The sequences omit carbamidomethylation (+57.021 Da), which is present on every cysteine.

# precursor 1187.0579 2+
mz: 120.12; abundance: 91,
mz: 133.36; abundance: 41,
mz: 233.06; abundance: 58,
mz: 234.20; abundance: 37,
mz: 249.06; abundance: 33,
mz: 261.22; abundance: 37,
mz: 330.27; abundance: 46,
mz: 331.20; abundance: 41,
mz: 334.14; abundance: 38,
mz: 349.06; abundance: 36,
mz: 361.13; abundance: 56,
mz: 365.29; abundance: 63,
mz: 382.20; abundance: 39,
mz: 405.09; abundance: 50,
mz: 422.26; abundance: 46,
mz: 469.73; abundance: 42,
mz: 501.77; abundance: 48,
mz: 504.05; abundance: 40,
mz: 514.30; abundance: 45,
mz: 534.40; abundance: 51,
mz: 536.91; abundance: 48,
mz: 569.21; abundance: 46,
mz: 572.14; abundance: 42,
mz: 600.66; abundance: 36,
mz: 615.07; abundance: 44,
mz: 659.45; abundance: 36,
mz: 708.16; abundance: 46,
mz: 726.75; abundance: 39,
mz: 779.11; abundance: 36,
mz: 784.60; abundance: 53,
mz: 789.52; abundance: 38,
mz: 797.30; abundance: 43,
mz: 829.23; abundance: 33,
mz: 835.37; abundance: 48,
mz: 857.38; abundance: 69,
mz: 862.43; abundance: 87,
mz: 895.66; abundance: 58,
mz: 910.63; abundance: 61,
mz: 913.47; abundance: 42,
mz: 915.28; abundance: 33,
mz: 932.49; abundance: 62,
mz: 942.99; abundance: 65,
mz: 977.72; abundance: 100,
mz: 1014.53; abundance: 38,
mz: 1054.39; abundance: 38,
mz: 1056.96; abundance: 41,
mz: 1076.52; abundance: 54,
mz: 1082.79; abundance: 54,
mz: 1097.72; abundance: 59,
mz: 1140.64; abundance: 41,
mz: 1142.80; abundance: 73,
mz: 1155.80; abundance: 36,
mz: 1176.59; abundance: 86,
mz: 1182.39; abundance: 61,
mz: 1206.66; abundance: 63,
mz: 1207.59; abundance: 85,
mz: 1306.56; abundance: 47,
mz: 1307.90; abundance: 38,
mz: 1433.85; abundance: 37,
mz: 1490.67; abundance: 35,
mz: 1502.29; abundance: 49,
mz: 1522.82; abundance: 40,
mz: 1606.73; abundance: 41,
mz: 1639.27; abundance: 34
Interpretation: FLSFGESGNGAVMVDN[Deamidated]AEWLTK, 65%
Labelled peaks:
  361.13 y3
  862.43 y7
  1076.52 y9
  1207.59 y10
  1306.56 y11
  1056.96 y20++
  261.22 b2

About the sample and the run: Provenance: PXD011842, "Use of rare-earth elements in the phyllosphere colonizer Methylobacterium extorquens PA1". Source organism: Methylorubrum extorquens PA1. Sample conditions: strain: PA1; material: bacterial cells. Digested with trypsin. Tandem mass spectra were obtained on Orbitrap Fusion by means of HCD fragmentation. MS2 resolution: low (0.5 m/z tolerance).